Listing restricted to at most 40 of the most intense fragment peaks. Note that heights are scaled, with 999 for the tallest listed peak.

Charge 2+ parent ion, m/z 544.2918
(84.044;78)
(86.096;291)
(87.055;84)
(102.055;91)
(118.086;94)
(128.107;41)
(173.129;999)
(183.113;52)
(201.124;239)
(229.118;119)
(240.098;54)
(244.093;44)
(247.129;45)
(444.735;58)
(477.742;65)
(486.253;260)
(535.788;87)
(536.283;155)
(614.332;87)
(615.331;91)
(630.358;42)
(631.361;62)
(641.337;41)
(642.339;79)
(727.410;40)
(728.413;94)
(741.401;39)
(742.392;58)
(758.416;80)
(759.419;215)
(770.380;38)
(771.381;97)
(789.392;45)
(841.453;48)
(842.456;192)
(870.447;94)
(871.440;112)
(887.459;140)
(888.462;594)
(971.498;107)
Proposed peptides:
* SLEQRLNEV - 0.99
Modifications: none; Molecular formula: C45H78N14O17; Monoisotopic mass: 1086.5669 Da; Share of listed intensity explained: 49%; Bond coverage: 7 of 8; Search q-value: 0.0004; Taxon: Homo sapiens; Measured neutral mass: 1086.569 Da; Residues whose order the peaks leave open: S1-L2
Peaks accounted for: y1 118.086, y2 247.129, y5 630.358, y6 758.416, y7 887.459, b2 201.124, b5 614.332, b6 727.410, b7 841.453, y2-H2O 229.118, b2-H2O 183.113, a2 173.129, NE internal 244.093, imm. E-H2O 84.044, imm. L/I 86.096, imm. N 87.055, imm. E 102.055

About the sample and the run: The sample originates from Homo sapiens. Experimental condition: run type: fraction series; strain: SK-N-MC expressing HLA-A*02:01; material: cells; health: Ewing sarcoma; treatment: interferon gamma; dose: 100 IU/mL; time: 24 h; extract: HLA class I peptides (bb7.2 immunoprecipitation); fraction: 7. Which protease was used? None; the peptides were measured undigested. Spectra were acquired by HCD fragmentation; the instrument was Orbitrap Fusion.